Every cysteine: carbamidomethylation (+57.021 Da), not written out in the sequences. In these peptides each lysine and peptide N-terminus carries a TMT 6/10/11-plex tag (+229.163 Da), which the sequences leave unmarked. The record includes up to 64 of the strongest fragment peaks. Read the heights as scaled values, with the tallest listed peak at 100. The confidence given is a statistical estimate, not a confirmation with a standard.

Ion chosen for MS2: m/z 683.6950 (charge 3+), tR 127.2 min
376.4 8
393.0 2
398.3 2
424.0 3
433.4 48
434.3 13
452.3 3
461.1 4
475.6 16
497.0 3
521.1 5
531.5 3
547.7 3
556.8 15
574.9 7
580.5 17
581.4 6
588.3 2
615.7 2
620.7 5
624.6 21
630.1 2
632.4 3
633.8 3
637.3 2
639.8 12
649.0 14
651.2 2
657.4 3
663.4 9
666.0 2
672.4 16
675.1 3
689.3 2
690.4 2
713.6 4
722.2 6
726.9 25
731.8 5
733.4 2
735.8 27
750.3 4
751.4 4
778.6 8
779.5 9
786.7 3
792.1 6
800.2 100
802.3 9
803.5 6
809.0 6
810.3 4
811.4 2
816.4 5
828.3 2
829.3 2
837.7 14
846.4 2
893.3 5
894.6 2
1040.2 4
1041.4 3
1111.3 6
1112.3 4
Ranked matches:
1. TSLTTCFAQETFGK, 0.99
Modified residues: only the fixed ones | Chemical formula: C85[13C]8H147N19[15N]2O28S | Calculated mass: 2048.0654 Da | Matched intensity: 46% | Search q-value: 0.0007 | Protein's organism: Homo sapiens | Stretches of unproven order: T1-L3, C6-T11
Assigned peaks: [(376.4, "y1"), (433.4, "y2"), (434.3, "y2 isotope"), (531.5, "b3"), (580.5, "y3"), (581.4, "y3 isotope"), (632.4, "b4"), (663.4, "y4-H2O"), (733.4, "b5"), (735.8, "b11++"), (800.2, "b12-H2O++"), (837.7, "b13++")]

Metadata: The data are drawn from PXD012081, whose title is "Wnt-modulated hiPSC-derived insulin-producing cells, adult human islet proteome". Sample organism: Homo sapiens. Recorded for this sample: run type: fraction series; material: hiPSC-derived pancreatic endocrine cells and adult pancreatic islets (mixed in TMT pool); extract: basic pH reversed-phase peptide fraction. The sample was digested using trypsin. Instrument = Orbitrap Fusion; fragmentation = CID. Low-resolution MS/MS; allow 0.5 m/z on fragment masses.